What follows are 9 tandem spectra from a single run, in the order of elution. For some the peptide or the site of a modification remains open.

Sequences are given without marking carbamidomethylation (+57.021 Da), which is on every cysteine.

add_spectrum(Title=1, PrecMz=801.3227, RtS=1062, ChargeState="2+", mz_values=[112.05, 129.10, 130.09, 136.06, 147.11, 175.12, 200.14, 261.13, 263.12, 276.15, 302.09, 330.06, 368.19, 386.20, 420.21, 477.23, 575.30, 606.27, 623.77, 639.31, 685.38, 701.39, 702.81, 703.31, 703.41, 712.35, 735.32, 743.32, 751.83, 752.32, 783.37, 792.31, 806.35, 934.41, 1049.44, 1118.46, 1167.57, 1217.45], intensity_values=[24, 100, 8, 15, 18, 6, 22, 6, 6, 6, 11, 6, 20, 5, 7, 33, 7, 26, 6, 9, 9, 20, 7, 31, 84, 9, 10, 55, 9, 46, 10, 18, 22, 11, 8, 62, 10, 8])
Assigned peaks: 147.11 y1 +K, 276.15 y2 +E, 420.21 y4 +GS, 477.23 y5 +G, 606.27 y6 +E, 735.32 y7 +E, 806.35 y8 +A, 934.41 y9 +Q, 1049.44 y10 +D, 386.20 b4, 129.10 y1-H2O, 130.09 y1-NH3, 1118.46 y11-H3PO4, 623.77 y12-H3PO4 2+, 368.19 b4-H2O, 752.32 p-H3PO4 2+, 792.31 p-H2O 2+
Rank 1: EGAKS(+79.97)DQAEEGGSEK
Reliability: very high, 99%

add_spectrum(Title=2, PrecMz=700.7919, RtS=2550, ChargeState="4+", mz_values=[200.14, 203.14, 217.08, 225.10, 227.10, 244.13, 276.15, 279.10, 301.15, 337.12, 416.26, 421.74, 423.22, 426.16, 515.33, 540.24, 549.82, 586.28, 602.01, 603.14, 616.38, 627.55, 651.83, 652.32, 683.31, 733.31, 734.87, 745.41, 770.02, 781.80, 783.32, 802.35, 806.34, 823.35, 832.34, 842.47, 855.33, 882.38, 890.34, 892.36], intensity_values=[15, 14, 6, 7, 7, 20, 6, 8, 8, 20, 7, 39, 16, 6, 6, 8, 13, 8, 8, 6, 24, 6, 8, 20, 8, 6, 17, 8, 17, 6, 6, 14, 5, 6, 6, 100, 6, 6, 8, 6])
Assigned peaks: 416.26 y4, 515.33 y5 +V, 616.38 y6 +T, 745.41 y7 +E, 842.47 y8 +P, 421.74 y8 2+, 549.82 y11 2+ +GAK, 200.14 b2 +KA, 734.87 y15-H3PO4 2+, 227.10 internal PE
Rank 1: KAPS(+79.97)ASDS(+79.97)DSKADS(+79.97)DGAKPETVAVAR
Reliability: very low, 15%
Next best: KAPS(+79.97)ASDSDS(+79.97)KADS(+79.97)DGAKPETVAVAR (very low, 15%); KAPSAS(+79.97)DSDS(+79.97)KADS(+79.97)DGAKPETVAVAR (very low, 15%); KAPSASDS(+79.97)DS(+79.97)KADS(+79.97)DGAKPETVAVAR (very low, 10%)
The site of the modification is ambiguous.

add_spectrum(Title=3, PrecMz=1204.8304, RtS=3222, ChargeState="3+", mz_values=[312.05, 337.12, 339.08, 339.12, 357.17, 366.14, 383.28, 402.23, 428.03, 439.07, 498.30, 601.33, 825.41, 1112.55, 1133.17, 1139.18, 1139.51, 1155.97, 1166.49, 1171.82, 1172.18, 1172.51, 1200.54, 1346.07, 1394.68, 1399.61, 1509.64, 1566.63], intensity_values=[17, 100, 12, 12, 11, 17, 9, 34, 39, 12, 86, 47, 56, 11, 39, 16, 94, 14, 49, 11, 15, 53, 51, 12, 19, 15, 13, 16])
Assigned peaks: 402.23 y4, 601.33 y6 +AQ, 1200.54 y11, 383.28 b3 +LLR, 498.30 b4 +D, 825.41 b7 +PDD
Rank 1: LLRDPDDAS(+79.97)EAHGSS(+79.97)SREEAGAPEEEDAQGPTK via the M+1 peak
Reliability: very low, 10%
Next best: LLRDPDDAS(+79.97)EAHGSSS(+79.97)REEAGAPEEEDAQGPTK via the M+1 peak (very low, 10%); LLRDPDDAS(+79.97)EAHGS(+79.97)SSREEAGAPEEEDAQGPTK via the M+1 peak (very low, 10%); LLRDPDDASEAHGS(+79.97)S(+79.97)SREEAGAPEEEDAQGPTK via the M+1 peak (very low, 10%)
The site of the modification is ambiguous.

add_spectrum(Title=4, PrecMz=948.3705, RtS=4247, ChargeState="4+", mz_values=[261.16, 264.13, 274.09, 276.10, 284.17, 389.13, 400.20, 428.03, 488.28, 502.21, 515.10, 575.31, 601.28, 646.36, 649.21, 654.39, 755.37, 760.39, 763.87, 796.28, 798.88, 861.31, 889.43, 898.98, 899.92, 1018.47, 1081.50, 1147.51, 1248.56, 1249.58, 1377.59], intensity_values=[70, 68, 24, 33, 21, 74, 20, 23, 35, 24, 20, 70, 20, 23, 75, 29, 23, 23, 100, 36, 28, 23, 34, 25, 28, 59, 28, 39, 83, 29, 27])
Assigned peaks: 261.16 y2 +NK, 488.28 y4 +NI, 575.31 y5 +S, 646.36 y6 +A, 760.39 y7 +N, 889.43 y8 +E, 1018.47 y9 +E, 1147.51 y10 +E, 1248.56 y11 +T, 1377.59 y12 +E, 276.10 b2 +M(+15.99)Q, 649.21 b5 +EDE, 796.28 b6 +F
Rank 1: M(+15.99)QEDEFEQDNQEQEDDNSNAETEEENASNINK via the M+1 peak
Reliability: low, 40%
Next best: M(+15.99)QEDEFEQDN(+0.98)QEQEDDNSNAETEEENASNINK (very low, 15%); M(+15.99)QEDEFEQDNQEQEDDN(+0.98)SNAETEEENASNINK (very low, 15%); M(+15.99)QEDEFEQDNQEQEDDNSN(+0.98)AETEEENASNINK (very low, 10%)
The 1 Da shift has two readings: isotope or deamidation.

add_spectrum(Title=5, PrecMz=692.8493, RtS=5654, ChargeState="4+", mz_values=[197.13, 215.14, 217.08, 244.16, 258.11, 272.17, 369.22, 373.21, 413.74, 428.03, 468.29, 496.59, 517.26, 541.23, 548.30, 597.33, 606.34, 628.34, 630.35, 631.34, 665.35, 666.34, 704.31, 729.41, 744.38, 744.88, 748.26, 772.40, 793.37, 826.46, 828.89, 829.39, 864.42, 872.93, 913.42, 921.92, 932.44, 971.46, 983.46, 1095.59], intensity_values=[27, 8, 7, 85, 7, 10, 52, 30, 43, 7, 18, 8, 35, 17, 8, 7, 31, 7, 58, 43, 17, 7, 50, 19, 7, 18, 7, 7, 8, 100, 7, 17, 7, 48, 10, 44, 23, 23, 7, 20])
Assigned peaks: 373.21 y3 +PEK, 517.26 y5 +GS, 630.35 y6 +L, 729.41 y7 +V, 826.46 y8 +P, 413.74 y8 2+, 628.34 b5, 1095.59 b9, 548.30 b9 2+, 793.37 b13 2+, 828.89 b14 2+ +A, 864.42 b15 2+ +A, 921.92 b16 2+ +D, 971.46 b17 2+ +V, 631.34 b11-H3PO4 2+, 744.38 b13-H3PO4 2+, 872.93 b16-H3PO4 2+, 913.42 b16-NH3 2+, 197.13 internal PV, 258.11 internal EQ, 744.88 b13-H3PO4 2+ isotope, 829.39 b14 2+ isotope
Rank 1: RLEQTPVRDPS(+79.97)PEAADVPVLGSPEK via the M+1 peak
Reliability: very high, 98%

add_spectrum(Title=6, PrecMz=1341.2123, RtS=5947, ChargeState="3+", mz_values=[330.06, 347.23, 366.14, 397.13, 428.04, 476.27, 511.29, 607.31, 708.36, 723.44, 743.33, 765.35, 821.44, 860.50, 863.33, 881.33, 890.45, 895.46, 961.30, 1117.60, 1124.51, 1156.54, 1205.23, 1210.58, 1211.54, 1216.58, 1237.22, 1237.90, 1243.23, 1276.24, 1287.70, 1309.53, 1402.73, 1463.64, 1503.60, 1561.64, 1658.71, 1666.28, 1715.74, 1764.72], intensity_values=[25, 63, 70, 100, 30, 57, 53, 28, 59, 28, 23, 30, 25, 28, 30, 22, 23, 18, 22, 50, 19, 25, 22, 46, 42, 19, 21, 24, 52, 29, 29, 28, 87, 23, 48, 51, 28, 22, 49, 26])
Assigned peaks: 347.23 y3 +SLK, 476.27 y4 +E, 607.31 y5 +M, 708.36 y6 +T, 821.44 y7 +L, 511.29 b5, 723.44 b7 +LV, 860.50 b8 +H, 1117.60 b10 +QE, 1287.70 b12 +AV, 1402.73 b13 +D, 1124.51 b19 2+, 890.45 y8-H3PO4
Rank 1: VAKPDLVHQEAVDKEES(+79.97)YES(+79.97)S(+79.97)GEHES(+79.97)LTMESLK
Reliability: low, 45%
Next best: VAKPDLVHQEAVDKEESY(+79.97)ES(+79.97)S(+79.97)GEHES(+79.97)LTMESLK (very low, 20%); VAKPDLVHQEAVDKEES(+79.97)Y(+79.97)ES(+79.97)SGEHES(+79.97)LTMESLK (very low, 5%); VAKPDLVHQEAVDKEES(+79.97)Y(+79.97)ESS(+79.97)GEHES(+79.97)LTMESLK (very low, 5%)
The site of the modification is ambiguous.

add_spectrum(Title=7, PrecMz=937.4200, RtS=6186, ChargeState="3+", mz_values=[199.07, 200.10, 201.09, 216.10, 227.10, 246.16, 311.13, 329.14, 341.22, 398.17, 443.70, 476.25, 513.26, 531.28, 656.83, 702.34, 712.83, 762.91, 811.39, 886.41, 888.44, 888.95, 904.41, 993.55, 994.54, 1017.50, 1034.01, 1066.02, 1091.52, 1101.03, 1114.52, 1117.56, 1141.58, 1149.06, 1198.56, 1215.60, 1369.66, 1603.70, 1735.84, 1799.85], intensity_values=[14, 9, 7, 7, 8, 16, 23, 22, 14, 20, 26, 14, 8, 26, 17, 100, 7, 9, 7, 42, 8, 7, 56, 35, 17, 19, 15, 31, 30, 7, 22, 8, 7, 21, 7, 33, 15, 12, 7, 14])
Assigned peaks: 246.16 y2 +AR, 476.25 y4 +TE, 702.34 y6 +PE, 904.41 y7 +W(+15.99), 1017.50 y8 +L, 1215.60 y10 +PT, 656.83 y11 2+ +P, 1369.66 y12 +G, 201.09 b2 +EA, 329.14 b3 +Q, 1141.58 b11, 886.41 y7-H2O, 443.70 y7-H2O 2+, 1198.56 y10-NH3, 311.13 b3-H2O, 398.17 b4-H2O, 200.10 internal AQ, 216.10 internal QS, 227.10 internal PE
Rank 1: EAQSPSPPHPIS(+79.97)MGPPTLW(+15.99)PETEAR via the M+2 peak
Reliability: high, 85%

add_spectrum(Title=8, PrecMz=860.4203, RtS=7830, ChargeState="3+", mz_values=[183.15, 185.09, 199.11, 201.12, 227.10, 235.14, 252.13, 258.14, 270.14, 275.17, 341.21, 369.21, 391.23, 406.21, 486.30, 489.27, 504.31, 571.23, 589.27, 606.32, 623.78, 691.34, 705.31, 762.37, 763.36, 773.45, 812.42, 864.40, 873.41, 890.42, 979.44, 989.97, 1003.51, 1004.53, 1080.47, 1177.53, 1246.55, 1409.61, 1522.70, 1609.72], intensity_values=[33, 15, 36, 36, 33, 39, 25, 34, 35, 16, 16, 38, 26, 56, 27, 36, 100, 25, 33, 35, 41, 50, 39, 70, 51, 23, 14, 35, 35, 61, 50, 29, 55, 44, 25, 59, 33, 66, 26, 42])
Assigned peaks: 275.17 y2 +QK, 406.21 y3 +M, 606.32 y5 +SI, 864.40 y7 +EQ(+0.98), 979.44 y8 +D, 391.23 b3 +VYK, 504.31 b4 +L, 773.45 b7 +PTA, 258.14 y2-NH3, 1246.55 y11-H3PO4, 623.78 y11-H3PO4 2+, 1409.61 y12-H3PO4, 705.31 y12-H3PO4 2+, 1522.70 y13-H3PO4, 1609.72 y14-H3PO4, 890.42 y16-H3PO4 2+, 486.30 b4-H2O, 235.14 a2, 185.09 internal SP, 199.11 internal PT, 201.12 internal SL, 252.13 internal PTA-H2O, 270.14 internal PTA, 369.21 internal PTAV
Rank 1: VYKLPTAVSLYSPT(+79.97)DEQ(+0.98)SIMQK
Reliability: high, 90%

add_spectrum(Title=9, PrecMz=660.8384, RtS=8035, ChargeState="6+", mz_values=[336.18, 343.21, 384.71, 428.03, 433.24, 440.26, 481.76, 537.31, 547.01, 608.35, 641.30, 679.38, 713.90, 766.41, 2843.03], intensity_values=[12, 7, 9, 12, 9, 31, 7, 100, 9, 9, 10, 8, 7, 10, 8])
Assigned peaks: 343.21 y3 +PAR, 440.26 y4 +P, 537.31 y5 +P, 608.35 y6 +A, 679.38 y7 +A, 766.41 y8 +S, 336.18 b7-H3PO4 2+, 384.71 b8-H3PO4 2+, 433.24 b9-H3PO4 2+, 481.76 b10-H3PO4 2+
Rank 1: GS(+79.97)PPRPPPPPPLLGTVSSPSSSPTHLWTGEVSAAPPPAR via the M+1 peak
Reliability: moderate, 80%

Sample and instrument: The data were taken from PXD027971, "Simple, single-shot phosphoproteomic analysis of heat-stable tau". The study covers Macaca mulatta and Rattus norvegicus. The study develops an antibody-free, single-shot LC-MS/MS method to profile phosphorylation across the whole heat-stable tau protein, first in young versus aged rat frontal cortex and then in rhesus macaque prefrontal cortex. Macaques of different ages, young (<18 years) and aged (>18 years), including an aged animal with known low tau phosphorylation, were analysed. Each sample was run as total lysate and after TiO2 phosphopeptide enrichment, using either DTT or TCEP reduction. Sample details: material: dorsolateral prefrontal cortex; time: 7 years of age; age group: young; extract: heat-stable fraction, TiO2 phosphopeptide enrichment. Cleaved with trypsin. The mass spectrometer used for acquisition was Q Exactive.